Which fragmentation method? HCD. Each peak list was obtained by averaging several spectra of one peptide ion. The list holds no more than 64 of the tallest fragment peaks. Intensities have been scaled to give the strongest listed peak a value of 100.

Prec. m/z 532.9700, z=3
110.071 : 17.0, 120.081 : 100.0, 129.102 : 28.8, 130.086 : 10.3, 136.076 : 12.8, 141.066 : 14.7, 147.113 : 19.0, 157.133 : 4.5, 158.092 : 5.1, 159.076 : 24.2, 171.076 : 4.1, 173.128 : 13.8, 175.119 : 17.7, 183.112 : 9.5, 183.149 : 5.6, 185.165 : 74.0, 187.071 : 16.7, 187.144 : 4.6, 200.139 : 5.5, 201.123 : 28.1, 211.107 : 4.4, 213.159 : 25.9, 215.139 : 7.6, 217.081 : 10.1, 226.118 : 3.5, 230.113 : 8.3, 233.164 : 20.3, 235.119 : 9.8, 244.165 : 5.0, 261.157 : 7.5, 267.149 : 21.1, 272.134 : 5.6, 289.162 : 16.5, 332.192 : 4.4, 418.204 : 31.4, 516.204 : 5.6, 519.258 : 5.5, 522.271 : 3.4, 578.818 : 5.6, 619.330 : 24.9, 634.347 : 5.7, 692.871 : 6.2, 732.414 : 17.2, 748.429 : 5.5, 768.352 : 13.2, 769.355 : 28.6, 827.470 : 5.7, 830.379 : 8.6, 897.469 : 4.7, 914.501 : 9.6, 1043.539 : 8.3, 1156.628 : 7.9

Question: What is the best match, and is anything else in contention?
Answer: LVEVLESPRIEANK
P(correct): 99%

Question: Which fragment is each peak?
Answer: y1-H2O (129.102), y1-NH3 (130.086), y1 (147.113), a2 (185.165), b2 (213.159), y2 (261.157), y3 (332.192), y9²⁺ (522.271), y10²⁺ (578.818), y12²⁺ (692.871), y7 (827.470), y8-NH3 (897.469), y8 (914.501), y9 (1043.539), y10 (1156.628)

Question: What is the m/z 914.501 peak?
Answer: mz=914.501; ion=y8; description=the last 8 residues (SPRIEANK), charge 1+

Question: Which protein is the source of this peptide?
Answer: mRNA interferase toxin RelE (relE, P0C077), residues 30 to 43.

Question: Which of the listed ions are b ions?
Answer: b2.